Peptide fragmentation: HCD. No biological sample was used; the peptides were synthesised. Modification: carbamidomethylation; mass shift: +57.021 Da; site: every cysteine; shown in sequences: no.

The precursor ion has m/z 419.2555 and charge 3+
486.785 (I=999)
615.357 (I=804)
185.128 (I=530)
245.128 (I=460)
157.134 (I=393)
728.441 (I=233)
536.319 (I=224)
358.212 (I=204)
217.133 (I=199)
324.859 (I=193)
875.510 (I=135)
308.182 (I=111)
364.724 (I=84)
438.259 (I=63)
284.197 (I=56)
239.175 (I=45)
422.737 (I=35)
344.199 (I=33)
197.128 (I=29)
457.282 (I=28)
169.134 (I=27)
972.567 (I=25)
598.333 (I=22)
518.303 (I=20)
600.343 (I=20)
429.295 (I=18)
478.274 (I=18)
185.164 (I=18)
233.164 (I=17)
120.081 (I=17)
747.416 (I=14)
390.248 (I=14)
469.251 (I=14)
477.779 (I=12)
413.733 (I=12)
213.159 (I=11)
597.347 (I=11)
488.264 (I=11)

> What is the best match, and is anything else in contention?
ALVPFLPQSRK
Conf.: 99%
Other contenders: none

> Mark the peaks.
imm(F) 120.081; a2 157.134; int(VP-CO) 169.134; b2 185.128; int(LV-CO) 185.164; int(VP) 197.128; int(LV) 213.159; int(PF-CO) 217.133; int(PF) 245.128; b3 284.197; y5++ 308.182; y8+++ 324.859; int(VPF) 344.199; int(PFL) 358.212; y6++ 364.724; y3 390.248; y7++ 438.259; int(LVPF) 457.282; int(PQSR) 469.251; y8-H2O++ 477.779; y8-NH3++ 478.274; y8++ 486.785; y4 518.303; y9++ 536.319; y5-H2O 597.347; y5-NH3 598.333; y5 615.357; y6 728.441; y7 875.510; y8 972.567